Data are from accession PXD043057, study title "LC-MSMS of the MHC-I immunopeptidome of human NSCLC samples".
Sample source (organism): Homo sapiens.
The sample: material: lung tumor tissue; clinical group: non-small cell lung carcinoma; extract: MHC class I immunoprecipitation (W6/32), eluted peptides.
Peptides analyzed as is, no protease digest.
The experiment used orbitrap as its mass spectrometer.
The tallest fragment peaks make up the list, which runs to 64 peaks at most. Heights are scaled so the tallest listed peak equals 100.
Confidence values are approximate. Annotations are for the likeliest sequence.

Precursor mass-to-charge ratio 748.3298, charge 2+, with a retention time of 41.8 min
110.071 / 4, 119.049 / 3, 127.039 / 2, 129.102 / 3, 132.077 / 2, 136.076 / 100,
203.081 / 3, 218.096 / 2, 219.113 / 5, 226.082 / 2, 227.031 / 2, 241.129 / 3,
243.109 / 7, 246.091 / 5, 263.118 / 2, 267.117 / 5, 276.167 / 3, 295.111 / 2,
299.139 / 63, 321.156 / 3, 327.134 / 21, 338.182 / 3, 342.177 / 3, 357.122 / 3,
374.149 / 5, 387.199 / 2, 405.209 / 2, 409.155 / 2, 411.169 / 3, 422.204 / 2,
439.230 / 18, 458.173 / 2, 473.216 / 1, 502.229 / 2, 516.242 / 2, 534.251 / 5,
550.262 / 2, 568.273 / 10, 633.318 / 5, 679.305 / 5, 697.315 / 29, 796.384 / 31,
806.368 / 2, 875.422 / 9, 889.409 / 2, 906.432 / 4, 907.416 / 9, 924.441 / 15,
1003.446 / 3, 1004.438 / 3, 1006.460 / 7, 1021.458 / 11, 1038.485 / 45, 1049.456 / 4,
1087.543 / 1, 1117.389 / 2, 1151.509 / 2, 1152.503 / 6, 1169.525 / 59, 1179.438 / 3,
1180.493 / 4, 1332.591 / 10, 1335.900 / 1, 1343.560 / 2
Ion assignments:
338.182,y2 +RY
439.230,y3 +T
568.273,y4 +E
697.315,y5 +E
796.384,y6 +V
924.441,y7 +Q
1038.485,y8 +N
1169.525,y9 +M
1332.591,y10 +Y
327.134,b2 +YY
458.173,b3 +M
321.156,y2-NH3
422.204,y3-NH3
550.262,y4-H2O
679.305,y5-H2O
906.432,y7-H2O
907.416,y7-NH3
1021.458,y8-NH3
1151.509,y9-H2O
1152.503,y9-NH3
299.139,a2
218.096,MN-CO internal
243.109,NQ internal
246.091,MN internal
267.117,YM-CO internal
295.111,YM internal
342.177,NQV internal
374.149,MNQ internal
387.199,ETR internal
409.155,YMN internal
473.216,MNQV internal
516.242,EETR internal
136.076,imm(Y)
ID: YYMNQVEETRY (confidence 0.99)
Modifications: none; Chemical formula: C66H94N16O22S; Calculated mass: 1494.6449 Da; Bond coverage: 9 of 10; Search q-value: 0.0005; Protein match: Thimet oligopeptidase (THOP1, P52888); Residues: 339-349; Taxon: Homo sapiens; Neutral mass: 1494.645 Da